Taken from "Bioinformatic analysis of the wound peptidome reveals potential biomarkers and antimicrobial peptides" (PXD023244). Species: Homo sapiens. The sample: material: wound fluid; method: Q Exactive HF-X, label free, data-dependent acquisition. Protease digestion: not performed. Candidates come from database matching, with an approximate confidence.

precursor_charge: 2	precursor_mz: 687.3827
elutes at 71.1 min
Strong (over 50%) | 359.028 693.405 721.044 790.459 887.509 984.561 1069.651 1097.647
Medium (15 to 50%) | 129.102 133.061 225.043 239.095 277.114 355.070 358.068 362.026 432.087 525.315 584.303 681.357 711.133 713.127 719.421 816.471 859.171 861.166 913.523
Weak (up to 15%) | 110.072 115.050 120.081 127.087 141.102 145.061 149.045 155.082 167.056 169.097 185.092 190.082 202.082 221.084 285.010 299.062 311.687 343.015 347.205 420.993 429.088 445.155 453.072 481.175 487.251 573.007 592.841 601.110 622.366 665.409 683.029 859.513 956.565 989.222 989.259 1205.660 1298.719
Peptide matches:
- APSLRPAPPPISGGG [99%]
Elemental formula: C61H100N18O18
Share of listed intensity explained: 47%
Cleavages seen: 11 of 14
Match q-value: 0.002
Protein: Fibrinogen beta chain (FGB, P02675)
Assigned peaks: 115.050 y2-H2O | 133.061 y2 | 141.102 a2 | 169.097 b2 | 190.082 y3 | 202.082 internal SGG | 277.114 y4 | 347.205 b7 2+ | 487.251 y6 | 525.315 b5 | 584.303 y7 | 592.841 b12 2+ | 622.366 b6 | 665.409 a7 | 681.357 y8 | 693.405 b7 | 790.459 b8 | 859.513 a9 | 887.509 b9 | 956.565 a10 | 984.561 b10 | 1069.651 a11 | 1097.647 b11 | 1205.660 y13 | 1298.719 b14